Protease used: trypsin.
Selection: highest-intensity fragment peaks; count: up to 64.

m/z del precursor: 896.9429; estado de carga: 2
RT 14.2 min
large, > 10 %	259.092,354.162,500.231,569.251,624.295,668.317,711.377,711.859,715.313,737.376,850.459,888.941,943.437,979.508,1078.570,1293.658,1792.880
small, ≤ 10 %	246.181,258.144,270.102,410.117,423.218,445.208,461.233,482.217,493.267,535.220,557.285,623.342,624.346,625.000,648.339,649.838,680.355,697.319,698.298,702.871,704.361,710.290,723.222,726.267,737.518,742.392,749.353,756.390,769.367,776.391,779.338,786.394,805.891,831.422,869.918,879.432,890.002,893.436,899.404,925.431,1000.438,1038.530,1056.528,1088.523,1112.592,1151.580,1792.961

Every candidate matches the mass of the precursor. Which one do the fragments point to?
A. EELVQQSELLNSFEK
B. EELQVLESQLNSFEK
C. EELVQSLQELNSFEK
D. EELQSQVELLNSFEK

Answer: D, EELQSQVELLNSFEK.

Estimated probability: 0.99
Fragment ions: 258.144 -> y2-18, 259.092 -> b2, 354.162 -> b3-18, 423.218 -> y3, 482.217 -> b4-18, 500.231 -> b4, 569.251 -> b5-18, 624.295 -> y5, 697.319 -> b6-18, 698.298 -> b6-17, 711.377 -> y12^2, 715.313 -> b6, 737.376 -> y6, 850.459 -> y7, 925.431 -> b8-18, 943.437 -> b8, 979.508 -> y8, 1056.528 -> b9, 1078.570 -> y9, 1151.580 -> b10-18, 1293.658 -> y11, 1792.880 -> p